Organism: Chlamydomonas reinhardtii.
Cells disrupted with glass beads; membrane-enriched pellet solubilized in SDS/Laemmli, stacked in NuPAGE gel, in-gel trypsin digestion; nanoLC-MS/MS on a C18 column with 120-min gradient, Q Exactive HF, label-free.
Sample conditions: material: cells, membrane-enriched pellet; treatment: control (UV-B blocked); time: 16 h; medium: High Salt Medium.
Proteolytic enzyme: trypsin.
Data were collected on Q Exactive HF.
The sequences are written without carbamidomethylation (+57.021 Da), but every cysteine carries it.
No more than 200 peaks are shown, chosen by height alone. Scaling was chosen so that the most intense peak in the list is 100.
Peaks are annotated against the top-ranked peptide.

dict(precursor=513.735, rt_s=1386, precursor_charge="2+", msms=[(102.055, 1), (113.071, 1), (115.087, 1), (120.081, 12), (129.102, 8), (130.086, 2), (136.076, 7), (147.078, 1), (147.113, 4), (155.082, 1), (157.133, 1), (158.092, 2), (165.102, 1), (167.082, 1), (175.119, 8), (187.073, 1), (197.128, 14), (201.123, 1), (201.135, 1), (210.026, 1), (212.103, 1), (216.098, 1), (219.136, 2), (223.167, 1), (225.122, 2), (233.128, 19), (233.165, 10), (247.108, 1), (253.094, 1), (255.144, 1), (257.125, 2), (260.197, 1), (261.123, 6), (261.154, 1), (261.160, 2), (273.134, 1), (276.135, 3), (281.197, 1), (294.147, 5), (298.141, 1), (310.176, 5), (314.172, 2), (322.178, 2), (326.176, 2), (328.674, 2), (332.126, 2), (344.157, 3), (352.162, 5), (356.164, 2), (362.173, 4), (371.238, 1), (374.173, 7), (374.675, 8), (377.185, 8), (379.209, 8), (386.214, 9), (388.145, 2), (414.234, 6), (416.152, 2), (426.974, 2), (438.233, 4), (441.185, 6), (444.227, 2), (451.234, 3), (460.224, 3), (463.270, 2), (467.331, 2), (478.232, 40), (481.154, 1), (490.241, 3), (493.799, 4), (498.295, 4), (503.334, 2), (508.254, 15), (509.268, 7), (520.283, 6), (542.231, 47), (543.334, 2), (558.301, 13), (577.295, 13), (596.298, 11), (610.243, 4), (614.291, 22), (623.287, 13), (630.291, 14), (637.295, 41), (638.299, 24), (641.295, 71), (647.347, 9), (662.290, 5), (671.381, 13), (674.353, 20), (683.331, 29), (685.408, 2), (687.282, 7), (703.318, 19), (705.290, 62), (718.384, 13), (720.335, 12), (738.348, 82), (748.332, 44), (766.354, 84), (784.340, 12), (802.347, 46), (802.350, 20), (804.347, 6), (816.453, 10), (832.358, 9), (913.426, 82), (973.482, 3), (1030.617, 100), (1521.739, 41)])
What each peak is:
m/z 147.113: y1
m/z 294.147: y2
m/z 441.185: y3
m/z 542.231: y4
m/z 705.290: y5
m/z 802.347: y6
m/z 225.122: b2
m/z 322.178: b3
m/z 129.102: y1-H2O
m/z 130.086: y1-NH3
m/z 377.185: y3-CH4SO
m/z 478.232: y4-CH4SO
m/z 641.295: y5-CH4SO
m/z 687.282: y5-H2O
m/z 738.348: y6-CH4SO
m/z 784.340: y6-H2O
m/z 197.128: a2
m/z 136.076: imm Y
Interpretation: (pyro)-QIPYTM(ox)M(ox)K
Confidence: high, 99%
Monoisotopic mass: 1025.4562 Da
Intensity explained: 32%
Order not shown by the fragments: Q1-I2